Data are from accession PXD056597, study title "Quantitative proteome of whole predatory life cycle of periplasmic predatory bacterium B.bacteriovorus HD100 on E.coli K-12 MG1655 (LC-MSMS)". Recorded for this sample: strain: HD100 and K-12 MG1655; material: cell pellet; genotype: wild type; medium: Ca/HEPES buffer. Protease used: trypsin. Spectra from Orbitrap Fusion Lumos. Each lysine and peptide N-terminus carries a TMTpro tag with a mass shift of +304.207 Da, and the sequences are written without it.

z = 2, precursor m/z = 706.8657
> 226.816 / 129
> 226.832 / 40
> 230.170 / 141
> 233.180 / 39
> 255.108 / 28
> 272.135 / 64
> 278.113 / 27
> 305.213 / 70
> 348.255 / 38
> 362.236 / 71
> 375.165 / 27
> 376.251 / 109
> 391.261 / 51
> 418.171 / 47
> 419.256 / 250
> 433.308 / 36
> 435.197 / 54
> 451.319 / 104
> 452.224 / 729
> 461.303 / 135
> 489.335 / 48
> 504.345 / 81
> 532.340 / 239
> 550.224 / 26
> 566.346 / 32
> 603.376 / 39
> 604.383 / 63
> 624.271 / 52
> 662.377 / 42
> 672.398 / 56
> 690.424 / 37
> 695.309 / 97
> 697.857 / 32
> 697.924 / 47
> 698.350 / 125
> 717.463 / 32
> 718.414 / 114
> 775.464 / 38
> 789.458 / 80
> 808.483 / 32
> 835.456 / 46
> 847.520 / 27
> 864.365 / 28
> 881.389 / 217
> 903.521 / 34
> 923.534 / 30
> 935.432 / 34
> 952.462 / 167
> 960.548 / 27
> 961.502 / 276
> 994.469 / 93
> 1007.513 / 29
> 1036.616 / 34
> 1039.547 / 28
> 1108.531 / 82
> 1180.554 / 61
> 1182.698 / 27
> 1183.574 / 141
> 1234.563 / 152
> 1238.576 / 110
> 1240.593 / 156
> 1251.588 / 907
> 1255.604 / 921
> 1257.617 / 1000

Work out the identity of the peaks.
272.135 y2-NH3, 305.213 intact tag, 391.261 a1, 419.256 b1, 435.197 y3-NH3, 452.224 y3, 504.345 a2, 532.340 b2, 550.224 y4-NH3, 624.271 y5, 690.424 a3, 695.309 y6, 697.857 prec-H2O(2+), 698.350 prec-NH3(2+), 718.414 b3, 789.458 b4, 864.365 y7-NH3, 881.389 y7, 961.502 b6, 994.469 y8

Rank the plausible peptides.
NIWAGDYNR 99%

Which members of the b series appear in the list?
b1, b2, b3, b4 and b6.